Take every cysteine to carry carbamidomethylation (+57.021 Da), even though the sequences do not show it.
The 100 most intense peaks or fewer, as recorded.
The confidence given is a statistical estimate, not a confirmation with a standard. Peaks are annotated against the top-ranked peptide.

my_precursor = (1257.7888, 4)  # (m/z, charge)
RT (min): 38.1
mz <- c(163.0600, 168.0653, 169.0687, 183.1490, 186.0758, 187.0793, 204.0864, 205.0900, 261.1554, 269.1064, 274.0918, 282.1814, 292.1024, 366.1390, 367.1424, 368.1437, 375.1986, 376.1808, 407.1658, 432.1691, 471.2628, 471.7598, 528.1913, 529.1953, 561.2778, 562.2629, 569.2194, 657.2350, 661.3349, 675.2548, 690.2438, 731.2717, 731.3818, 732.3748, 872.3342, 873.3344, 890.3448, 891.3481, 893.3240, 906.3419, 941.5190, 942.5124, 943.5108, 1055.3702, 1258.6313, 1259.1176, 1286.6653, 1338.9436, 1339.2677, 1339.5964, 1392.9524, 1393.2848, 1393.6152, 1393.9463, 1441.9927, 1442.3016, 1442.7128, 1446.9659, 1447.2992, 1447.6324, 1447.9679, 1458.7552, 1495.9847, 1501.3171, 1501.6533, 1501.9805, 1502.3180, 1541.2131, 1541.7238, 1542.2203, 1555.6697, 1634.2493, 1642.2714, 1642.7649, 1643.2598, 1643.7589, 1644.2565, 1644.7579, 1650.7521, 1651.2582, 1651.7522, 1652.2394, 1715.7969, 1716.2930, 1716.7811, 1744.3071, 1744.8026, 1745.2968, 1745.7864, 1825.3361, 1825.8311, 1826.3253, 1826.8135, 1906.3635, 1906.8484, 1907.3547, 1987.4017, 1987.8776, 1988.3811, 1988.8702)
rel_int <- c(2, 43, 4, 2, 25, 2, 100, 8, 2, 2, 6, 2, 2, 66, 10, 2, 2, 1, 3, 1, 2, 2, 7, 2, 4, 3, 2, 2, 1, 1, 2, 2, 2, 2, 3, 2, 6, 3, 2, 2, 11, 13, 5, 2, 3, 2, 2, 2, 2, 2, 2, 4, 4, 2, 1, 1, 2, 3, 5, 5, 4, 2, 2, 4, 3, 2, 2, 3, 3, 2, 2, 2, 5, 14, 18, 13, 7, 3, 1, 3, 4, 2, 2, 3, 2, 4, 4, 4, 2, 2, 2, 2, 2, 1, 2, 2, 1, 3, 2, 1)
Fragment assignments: no ion series assigned
Match: no confident match
Precursor neutral mass: 5027.126 Da

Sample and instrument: The protease used was trypsin. Which fragmentation method? HCD.